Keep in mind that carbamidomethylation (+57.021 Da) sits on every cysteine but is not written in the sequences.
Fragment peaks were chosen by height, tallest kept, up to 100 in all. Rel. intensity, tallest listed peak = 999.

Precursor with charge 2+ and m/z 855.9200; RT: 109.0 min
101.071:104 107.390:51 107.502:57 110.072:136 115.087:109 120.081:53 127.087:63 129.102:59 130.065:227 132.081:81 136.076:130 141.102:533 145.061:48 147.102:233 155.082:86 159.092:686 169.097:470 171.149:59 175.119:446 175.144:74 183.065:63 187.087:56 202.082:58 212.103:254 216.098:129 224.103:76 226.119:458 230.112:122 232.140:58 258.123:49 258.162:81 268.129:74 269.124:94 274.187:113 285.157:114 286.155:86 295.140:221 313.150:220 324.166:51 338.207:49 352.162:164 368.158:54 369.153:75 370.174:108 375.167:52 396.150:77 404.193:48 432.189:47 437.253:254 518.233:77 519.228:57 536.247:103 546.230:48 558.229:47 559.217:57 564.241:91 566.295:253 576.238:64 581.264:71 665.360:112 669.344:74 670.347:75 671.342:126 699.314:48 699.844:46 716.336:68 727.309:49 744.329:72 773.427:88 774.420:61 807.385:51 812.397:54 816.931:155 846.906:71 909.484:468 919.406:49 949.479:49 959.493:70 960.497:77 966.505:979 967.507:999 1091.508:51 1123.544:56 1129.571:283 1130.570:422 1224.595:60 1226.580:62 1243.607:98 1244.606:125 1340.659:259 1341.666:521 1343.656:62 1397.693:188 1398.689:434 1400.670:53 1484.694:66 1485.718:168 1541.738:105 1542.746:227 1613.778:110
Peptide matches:
1. PAGSGPNYGPFVEYVR at M+1	90%
Mods: none | Elemental formula: C79H112N20O23 | Monoisotopic mass: 1708.8209 Da | Measured neutral mass: 1709.825 Da (M+1 peak)
Assignments:
- imm. F, 120.081
- int GP-CO, 127.087
- imm. Y, 136.076
- a2, 141.102
- int GS, 145.061
- int GP, 155.082
- b2, 169.097
- y1, 175.119
- int GSG, 202.082
- int PN, 212.103
- int AGS, 216.098
- b3, 226.119
- int GPN, 269.124
- y2, 274.187
- a4, 285.157
- b4-H2O, 295.140
- b4, 313.150
- b5-H2O, 352.162
- b5, 370.174
- int PNY, 375.167
- int GPNY, 432.189
- y3, 437.253
- b7-NH3, 564.241
- y4, 566.295
- b7, 581.264
- y5, 665.360
- a8, 716.336
- b8-NH3, 727.309
- b8, 744.329
- precursor-NH3++, 846.906
- y7, 909.484
- y8-NH3, 949.479
- y8, 966.505
- y8 isotope, 967.507
- y9, 1129.571
- y9 isotope, 1130.570
- y10-NH3, 1226.580
- y10, 1243.607
- y10 isotope, 1244.606
- y11, 1340.659
- y11 isotope, 1341.666
- y12, 1397.693
- y12 isotope, 1398.689
- y14, 1541.738
- y14 isotope, 1542.746

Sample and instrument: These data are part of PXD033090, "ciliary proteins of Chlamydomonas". The origin of the sample is Chlamydomonas reinhardtii. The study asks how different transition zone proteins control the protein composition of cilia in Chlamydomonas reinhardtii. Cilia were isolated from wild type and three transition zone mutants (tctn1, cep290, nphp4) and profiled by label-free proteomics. Experimental condition: strain: 21gr (CC-1690, mt+); genotype: wild type; material: cilia. Digestion enzyme: trypsin. MS instrument: Q Exactive HF | fragmentation: HCD.